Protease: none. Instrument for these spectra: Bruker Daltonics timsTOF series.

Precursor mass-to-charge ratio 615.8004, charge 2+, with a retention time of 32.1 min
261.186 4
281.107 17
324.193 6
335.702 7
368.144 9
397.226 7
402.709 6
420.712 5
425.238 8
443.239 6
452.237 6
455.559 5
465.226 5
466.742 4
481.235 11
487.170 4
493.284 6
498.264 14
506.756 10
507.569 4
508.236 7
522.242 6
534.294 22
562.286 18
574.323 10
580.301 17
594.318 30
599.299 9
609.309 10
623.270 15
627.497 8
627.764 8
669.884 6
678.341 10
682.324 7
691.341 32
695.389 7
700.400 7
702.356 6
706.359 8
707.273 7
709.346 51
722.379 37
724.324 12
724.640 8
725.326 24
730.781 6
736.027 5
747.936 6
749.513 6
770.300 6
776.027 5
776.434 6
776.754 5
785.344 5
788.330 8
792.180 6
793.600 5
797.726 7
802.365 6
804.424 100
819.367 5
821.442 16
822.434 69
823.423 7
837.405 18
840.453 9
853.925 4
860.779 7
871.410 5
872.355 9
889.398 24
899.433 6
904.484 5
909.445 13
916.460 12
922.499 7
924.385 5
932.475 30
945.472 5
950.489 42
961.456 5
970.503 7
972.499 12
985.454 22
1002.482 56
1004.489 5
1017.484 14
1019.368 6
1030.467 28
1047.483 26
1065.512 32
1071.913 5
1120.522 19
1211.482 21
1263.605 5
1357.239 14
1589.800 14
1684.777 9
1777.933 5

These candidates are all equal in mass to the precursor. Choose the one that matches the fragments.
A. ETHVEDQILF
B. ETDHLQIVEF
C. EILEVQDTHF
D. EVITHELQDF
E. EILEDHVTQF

Option: D; peptide: EVITHELQDF. Per candidate, the matched b and y ions number 2 for A, 4 for B, 1 for C, 11 for D and 1 for E.

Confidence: secure, 99%
Fragment assignments: [(281.107, "y2"), (324.193, "b3-H2O"), (402.709, "b7-H2O^2+"), (425.238, "b4-H2O"), (443.239, "b4"), (466.742, "b8-H2O^2+"), (481.235, "int(ITHE)"), (522.242, "y4"), (562.286, "b5-H2O"), (580.301, "b5"), (691.341, "b6-H2O"), (709.346, "b6"), (788.330, "y6"), (804.424, "b7-H2O"), (822.434, "b7"), (871.410, "y7-H2O"), (872.355, "y7-NH3"), (889.398, "y7"), (922.499, "a8"), (932.475, "b8-H2O"), (950.489, "b8"), (985.454, "y8-NH3"), (1002.482, "y8"), (1047.483, "b9-H2O"), (1065.512, "b9")]